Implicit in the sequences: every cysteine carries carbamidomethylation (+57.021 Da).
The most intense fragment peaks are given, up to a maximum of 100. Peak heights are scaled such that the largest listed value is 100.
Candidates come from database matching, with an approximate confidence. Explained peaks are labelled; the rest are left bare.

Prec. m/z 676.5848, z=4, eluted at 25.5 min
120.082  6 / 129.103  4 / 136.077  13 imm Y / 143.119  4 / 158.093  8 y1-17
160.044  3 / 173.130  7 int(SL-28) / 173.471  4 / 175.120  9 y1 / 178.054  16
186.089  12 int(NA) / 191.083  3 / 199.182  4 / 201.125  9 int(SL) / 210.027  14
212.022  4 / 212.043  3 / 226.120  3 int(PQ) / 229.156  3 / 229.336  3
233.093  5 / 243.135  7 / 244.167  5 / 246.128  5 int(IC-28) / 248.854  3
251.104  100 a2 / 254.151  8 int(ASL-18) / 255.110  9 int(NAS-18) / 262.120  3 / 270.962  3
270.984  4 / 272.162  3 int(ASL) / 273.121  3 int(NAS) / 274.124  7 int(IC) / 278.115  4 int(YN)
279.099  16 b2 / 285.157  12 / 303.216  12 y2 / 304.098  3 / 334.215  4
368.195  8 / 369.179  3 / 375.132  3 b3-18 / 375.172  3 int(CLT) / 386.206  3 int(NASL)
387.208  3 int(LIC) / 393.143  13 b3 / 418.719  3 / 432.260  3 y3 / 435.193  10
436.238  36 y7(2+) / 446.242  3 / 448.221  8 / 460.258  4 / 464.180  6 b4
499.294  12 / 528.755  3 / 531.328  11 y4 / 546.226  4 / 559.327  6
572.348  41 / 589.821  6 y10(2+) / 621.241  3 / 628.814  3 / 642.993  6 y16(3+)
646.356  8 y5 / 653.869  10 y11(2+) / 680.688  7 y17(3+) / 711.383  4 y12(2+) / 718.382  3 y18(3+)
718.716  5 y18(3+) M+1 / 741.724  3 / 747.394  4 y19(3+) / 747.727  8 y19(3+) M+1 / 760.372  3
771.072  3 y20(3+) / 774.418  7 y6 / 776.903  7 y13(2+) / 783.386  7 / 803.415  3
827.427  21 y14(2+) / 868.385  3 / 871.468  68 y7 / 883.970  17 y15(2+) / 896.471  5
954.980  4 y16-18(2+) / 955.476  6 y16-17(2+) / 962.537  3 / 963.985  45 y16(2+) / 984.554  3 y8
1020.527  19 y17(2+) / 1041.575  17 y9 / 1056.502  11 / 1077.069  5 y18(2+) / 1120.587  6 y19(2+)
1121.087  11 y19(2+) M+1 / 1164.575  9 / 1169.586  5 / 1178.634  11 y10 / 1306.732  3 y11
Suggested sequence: DYNASLICLTMDKHGIPQDVEKR, 99%
Formula: C115H187N33O38S2 | Cleavages seen: 21 of 22 | Source protein: 5-methyltetrahydrofolate:corrinoid/iron-sulfur protein co-methyltransferase (acsE, Q1PYX7) | Location: 114-136 | Taxon: Kuenenia stuttgartiensis | Order taken from the database: D1-Y2

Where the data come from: Organism(s): Candidatus Kuenenia stuttgartensis. Experimental condition: run type: fraction series; strain: CSTR1; material: cell extract; extract: size exclusion fraction F17 (0.5 mL); fraction: F17. The enzyme used for digestion was trypsin. The spectra come from Orbitrap Fusion, and fragmentation was by HCD.